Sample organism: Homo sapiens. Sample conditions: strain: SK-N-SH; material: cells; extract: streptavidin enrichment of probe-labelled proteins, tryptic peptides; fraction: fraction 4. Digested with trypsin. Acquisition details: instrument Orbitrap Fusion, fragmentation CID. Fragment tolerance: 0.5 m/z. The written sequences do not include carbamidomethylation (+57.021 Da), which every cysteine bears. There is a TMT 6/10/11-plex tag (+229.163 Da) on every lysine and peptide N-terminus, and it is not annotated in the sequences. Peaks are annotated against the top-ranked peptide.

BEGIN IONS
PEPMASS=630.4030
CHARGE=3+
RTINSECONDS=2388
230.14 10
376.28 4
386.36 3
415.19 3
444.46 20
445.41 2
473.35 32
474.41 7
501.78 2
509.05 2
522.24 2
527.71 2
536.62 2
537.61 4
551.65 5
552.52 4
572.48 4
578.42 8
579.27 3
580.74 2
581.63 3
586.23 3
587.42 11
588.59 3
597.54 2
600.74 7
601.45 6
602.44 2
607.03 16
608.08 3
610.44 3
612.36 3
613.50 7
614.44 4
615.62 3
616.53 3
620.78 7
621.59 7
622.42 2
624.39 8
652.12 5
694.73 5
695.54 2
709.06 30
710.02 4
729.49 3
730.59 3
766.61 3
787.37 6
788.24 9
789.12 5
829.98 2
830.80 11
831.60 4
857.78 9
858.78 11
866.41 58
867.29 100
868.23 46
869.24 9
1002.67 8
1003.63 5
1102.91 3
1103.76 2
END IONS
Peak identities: 376.28 y1+ | 444.46 y4++ | 473.35 y2+ | 474.41 y2+ M+1 | 509.05 y5++ | 537.61 y6++ | 587.42 b1+ | 588.59 b1+ M+1 | 652.12 y9++ | 709.06 b8++ | 729.49 b3+ | 830.80 y3+ | 1002.67 b6+ | 1003.63 b6+ M+1
Putative peptide: KAASGEGKPK - very strong, 99%
Formula: C73[13C]16H153N17[15N]4O22
Calculated monoisotopic mass: 1888.1917 Da
Precursor error: -2.4 ppm
Bond coverage: 8 of 9
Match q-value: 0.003
From protein: Histone H1.3 (H1-3, P16402)
Protein's organism: Homo sapiens
Observed mass: 1888.187 Da